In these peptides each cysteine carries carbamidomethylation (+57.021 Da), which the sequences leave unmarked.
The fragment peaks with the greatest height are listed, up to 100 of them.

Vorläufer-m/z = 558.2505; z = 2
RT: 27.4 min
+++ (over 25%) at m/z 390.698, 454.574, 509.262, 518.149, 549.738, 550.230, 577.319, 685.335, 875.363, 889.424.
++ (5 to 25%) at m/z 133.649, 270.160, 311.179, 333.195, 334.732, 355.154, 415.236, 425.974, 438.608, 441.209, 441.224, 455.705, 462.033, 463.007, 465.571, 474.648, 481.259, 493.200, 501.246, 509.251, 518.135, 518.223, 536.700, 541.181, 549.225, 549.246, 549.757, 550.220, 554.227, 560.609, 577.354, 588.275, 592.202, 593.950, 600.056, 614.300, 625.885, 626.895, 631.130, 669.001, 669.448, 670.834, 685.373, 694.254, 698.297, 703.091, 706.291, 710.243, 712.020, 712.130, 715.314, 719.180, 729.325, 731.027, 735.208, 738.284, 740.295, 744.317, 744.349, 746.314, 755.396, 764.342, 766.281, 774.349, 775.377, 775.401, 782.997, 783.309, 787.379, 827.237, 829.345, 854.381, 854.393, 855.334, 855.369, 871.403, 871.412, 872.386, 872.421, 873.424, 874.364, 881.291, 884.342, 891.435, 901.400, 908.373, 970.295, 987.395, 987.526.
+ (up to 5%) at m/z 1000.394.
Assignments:
333.195,y(2) +WK
577.319,y(4) +PF
744.317,y(5) +S[+79.9663]
987.395,y(7) +NE
783.309,b(6)
775.377,y(6)-98
855.334,y(6)-18
889.424,y(7)-98
355.154,b(3)-17
441.209,b(4)-98
685.335,b(6)-98
766.281,b(6)-17
871.412,b(7)-98
509.262,precursor-98(2+)
549.246,precursor-18(2+)
549.738,precursor-17(2+)
What it could be: {"KNES[+79.9663]PFWK": "99%"}
Chemical formula: C49H71N12O16P | Calculated mass: 1114.4849 Da | Backbone bonds with an ion: 4 of 7 | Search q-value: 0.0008 | Observed mass: 1114.486 Da | Residues the ladder does not order: N2-E3, P5-F6, W7-K8

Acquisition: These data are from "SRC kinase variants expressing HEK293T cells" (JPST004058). Sample species: Homo sapiens. The sample: strain: HEK293T; material: cell lysate; extract: TiO2 phosphopeptide enrichment. Cleaved with trypsin.